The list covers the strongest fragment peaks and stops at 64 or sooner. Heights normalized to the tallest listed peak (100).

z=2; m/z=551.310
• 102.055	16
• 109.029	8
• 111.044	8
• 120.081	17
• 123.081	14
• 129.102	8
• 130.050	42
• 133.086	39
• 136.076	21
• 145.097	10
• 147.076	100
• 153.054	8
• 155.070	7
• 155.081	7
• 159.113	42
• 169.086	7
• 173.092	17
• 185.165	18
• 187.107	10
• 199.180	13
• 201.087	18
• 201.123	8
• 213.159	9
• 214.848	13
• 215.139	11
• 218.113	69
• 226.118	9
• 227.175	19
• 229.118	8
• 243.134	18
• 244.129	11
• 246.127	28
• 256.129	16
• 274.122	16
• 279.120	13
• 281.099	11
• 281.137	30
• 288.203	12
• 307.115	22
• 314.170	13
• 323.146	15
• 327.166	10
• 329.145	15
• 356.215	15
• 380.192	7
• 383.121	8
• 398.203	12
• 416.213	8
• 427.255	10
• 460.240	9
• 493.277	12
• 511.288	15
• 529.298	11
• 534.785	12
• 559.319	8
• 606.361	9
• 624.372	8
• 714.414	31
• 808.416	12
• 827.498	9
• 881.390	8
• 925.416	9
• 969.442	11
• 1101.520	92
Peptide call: ATTAALLLEAQ, 99%
Formula: C48H84N12O17
Matched intensity: 39%
Cleavages seen: 6 of 10
Organism: Homo sapiens
Observed mass: 1100.605 Da
Stretches of unproven order: A1-T2, T3-A5, L8-E9
Marked peaks:
y1 147.076
y2 218.113
y1-NH3 130.050
y2-NH3 201.087
b2 173.092
imm E 102.055
b3-H2O 256.129
b6-H2O 511.288
int(LLE) 356.215
y3-H2O 329.145
int(LEA) 314.170
b5-H2O 398.203
b6 529.298
int(TAA) 244.129
b4-H2O 327.166
a2 145.097
int(LLEA) 427.255
y4 460.240
int(TAA-H2O) 226.118
b7-H2O 624.372
b5 416.213
b2-H2O 155.081

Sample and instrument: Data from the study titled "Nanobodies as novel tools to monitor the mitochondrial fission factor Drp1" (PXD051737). This sample is of Homo sapiens origin. Conditions of this sample: strain: U2OS; material: cell lysate pull-down (bound fraction); extract: nanotrap immunoprecipitation. Digested with trypsin. Spectra from Q Exactive HF. Peaks come from MaxQuant's processed lists, in which most multiply charged fragments are given as 1+.